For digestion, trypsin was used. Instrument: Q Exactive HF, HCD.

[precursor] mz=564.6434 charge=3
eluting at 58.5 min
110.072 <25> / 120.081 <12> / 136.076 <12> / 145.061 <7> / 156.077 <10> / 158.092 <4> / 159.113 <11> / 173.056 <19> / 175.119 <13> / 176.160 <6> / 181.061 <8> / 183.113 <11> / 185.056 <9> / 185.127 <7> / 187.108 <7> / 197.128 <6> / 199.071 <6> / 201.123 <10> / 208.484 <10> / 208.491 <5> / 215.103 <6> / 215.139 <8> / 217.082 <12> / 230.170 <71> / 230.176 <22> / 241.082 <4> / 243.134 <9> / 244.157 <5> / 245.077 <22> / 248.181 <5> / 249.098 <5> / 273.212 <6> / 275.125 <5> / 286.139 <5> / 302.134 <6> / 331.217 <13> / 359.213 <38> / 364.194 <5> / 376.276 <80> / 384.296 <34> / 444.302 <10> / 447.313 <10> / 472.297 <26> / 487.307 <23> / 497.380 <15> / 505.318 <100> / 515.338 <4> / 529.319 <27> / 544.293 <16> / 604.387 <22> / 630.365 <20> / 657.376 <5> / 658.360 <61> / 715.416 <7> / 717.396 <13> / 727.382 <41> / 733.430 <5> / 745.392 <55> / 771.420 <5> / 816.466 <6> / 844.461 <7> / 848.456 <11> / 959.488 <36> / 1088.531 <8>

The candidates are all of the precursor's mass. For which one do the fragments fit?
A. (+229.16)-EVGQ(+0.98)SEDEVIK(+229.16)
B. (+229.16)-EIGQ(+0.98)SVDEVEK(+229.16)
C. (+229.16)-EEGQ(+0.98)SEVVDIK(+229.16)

B, that is, (+229.16)-EIGQ(+0.98)SVDEVEK(+229.16). The counts of b and y ions that match are 2 for A, 13 for B and 4 for C.

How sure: 0.99
What each peak is:
159.113,internal-SV-CO
187.108,internal-SV
199.071,internal-Q(+0.98)S-H2O
215.103,internal-VD
217.082,internal-Q(+0.98)S
230.170,intact tag
244.157,y_2-H2O++
245.077,internal-DE
302.134,internal-SVD
331.217,a_1
359.213,b_1
376.276,y_1
444.302,a_2
472.297,b_2
487.307,y_2-H2O
505.318,y_2
529.319,b_3
604.387,y_3
630.365,a_4
658.360,b_4
715.416,y_4-H2O
717.396,a_5
727.382,b_5-H2O
733.430,y_4
745.392,b_5
816.466,a_6
844.461,b_6
848.456,y_5
959.488,b_7
1088.531,b_8